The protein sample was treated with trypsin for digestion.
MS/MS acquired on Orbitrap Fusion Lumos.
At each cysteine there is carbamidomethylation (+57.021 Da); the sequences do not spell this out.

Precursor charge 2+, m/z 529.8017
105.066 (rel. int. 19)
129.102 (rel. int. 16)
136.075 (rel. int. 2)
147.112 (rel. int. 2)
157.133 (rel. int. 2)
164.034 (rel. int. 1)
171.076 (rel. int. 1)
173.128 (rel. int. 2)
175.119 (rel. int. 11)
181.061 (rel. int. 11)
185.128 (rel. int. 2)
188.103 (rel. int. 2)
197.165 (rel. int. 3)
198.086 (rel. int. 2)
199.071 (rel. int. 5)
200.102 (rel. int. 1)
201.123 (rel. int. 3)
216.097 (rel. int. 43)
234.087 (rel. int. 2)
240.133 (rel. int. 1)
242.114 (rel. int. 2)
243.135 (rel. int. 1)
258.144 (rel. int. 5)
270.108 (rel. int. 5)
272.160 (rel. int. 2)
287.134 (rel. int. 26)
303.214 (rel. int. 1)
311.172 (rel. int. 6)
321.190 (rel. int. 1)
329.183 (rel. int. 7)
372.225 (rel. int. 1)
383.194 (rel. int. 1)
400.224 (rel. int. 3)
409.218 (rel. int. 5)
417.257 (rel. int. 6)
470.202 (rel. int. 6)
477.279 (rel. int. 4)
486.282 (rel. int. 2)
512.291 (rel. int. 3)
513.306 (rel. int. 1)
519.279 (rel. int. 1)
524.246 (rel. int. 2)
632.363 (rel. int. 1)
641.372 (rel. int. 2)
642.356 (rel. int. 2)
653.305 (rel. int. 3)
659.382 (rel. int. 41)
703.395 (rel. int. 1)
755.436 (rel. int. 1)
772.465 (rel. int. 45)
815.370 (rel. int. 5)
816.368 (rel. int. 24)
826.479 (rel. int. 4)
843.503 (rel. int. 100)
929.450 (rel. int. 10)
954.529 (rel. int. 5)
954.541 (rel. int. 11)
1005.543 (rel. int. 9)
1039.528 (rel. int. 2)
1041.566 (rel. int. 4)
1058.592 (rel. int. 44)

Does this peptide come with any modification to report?
No, there is none to report.

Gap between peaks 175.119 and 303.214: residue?
The difference is 128.095, which corresponds to lysine (K), residue mass 128.095.

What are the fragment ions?
internal AL-CO (157.133), y1 (175.119), internal AL (185.128), a2 (188.103), b2-H2O (198.086), b2-NH3 (199.071), internal QA (200.102), b2 (216.097), internal LE (243.135), b3-NH3 (270.108), b3 (287.134), y2 (303.214), y5-H2O++ (321.190), b4-NH3 (383.194), y3 (417.257), y8-H2O++ (477.279), y8++ (486.282), y5-H2O (641.372), y5 (659.382), y6-NH3 (755.436), y6 (772.465), y7-NH3 (826.479), y7 (843.503), y8-NH3 (954.541), precursor (1058.592)

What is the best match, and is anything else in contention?
SQALELNKR
Chance of being right: 99%

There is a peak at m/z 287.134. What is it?
The signal at m/z 287.134 corresponds to b3, namely the first 3 residues (SQA), charge 1+.

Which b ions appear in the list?
b2 and b3.

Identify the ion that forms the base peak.
m/z 843.503 represents y7, namely the last 7 residues (ALELNKR), charge 1+.

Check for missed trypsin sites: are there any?
Cleavage was missed after K8, for a total of 1.